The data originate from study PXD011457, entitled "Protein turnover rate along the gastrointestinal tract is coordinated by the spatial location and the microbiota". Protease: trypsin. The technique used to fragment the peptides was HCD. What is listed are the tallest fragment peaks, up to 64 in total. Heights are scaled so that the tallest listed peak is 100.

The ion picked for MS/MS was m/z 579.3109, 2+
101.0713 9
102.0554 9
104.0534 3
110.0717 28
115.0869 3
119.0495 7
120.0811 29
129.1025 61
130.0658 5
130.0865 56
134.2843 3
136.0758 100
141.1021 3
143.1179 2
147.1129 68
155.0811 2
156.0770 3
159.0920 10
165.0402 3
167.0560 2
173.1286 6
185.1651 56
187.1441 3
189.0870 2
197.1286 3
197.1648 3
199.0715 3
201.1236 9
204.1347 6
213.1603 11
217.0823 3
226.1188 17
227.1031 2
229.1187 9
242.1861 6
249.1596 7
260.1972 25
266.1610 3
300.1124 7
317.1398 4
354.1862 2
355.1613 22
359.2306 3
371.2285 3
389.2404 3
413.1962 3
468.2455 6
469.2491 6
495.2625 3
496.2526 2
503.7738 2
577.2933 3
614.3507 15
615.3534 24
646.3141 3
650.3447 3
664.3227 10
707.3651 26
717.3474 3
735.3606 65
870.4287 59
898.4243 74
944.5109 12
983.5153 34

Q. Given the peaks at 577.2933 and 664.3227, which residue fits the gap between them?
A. Observed 87.0294, residue mass 87.0320, matched to serine (S).

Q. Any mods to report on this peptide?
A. Yes, specifically carbamidomethylation on C1.

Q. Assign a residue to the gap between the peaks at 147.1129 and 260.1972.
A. The interval measures 113.0843 and matches leucine or isoleucine (L/I), residue mass 113.0841.

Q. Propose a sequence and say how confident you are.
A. C(cam)RIFSAYIK
Estimated confidence: 99%
Competing matches: -

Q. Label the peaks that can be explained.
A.
| m/z | ion |
|---|---|
| 120.0811 | imm(F) |
| 129.1025 | y1-H2O |
| 130.0865 | y1-NH3 |
| 136.0758 | imm(Y) |
| 147.1129 | y1 |
| 242.1861 | y2-H2O |
| 260.1972 | y2 |
| 300.1124 | b2-NH3 |
| 317.1398 | b2 |
| 413.1962 | b3-NH3 |
| 577.2933 | b4 |
| 646.3141 | b5-H2O |
| 664.3227 | b5 |
| 707.3651 | a6 |
| 717.3474 | b6-H2O |
| 735.3606 | b6 |
| 870.4287 | a7 |
| 898.4243 | b7 |